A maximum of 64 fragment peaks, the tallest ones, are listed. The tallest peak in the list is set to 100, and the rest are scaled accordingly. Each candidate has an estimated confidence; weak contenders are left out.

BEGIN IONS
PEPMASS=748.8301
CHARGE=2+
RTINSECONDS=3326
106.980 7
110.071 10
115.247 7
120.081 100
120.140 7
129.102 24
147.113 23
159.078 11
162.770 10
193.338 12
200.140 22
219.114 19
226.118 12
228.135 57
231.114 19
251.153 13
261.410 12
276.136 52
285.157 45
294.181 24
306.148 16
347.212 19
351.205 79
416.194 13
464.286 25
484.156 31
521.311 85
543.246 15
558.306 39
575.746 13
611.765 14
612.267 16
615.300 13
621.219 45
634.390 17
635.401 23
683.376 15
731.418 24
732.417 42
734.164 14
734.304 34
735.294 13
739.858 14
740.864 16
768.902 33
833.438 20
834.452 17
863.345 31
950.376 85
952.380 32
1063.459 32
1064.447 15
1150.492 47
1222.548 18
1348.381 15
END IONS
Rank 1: GAFASLSELHC[Cysteinyl]DK - 0.85
Modified residues: cysteinylation on C11; Chemical formula: C62H97N17O22S2; Monoisotopic mass: 1495.6435 Da; Matched intensity: 38%; Cleavages seen: 9 of 12; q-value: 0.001; Species: Bos taurus
Fragment assignments: Imm-H = 110.071, Imm-F = 120.081, y1-H2O = 129.102, y1 = 147.113, b3 = 276.136, internal FAS = 306.148, b5-H2O = 416.194, y3 = 484.156, y9(2+) = 575.746, y4 = 621.219, y5 = 734.304, y6 = 863.345, y7 = 950.376, y8 = 1063.459, y9 = 1150.492

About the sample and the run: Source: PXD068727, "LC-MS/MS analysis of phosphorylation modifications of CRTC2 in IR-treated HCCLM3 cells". This one is from Homo sapiens. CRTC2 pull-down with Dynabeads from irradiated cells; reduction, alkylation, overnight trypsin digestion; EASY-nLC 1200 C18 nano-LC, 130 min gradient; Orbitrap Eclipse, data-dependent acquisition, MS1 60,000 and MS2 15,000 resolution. Experimental condition: strain: HCCLM3; material: cells; treatment: ionizing irradiation; extract: CRTC2 pull-down, tryptic digest. Enzyme used for proteolysis: trypsin. Note that the data were acquired on Orbitrap Eclipse with HCD fragmentation.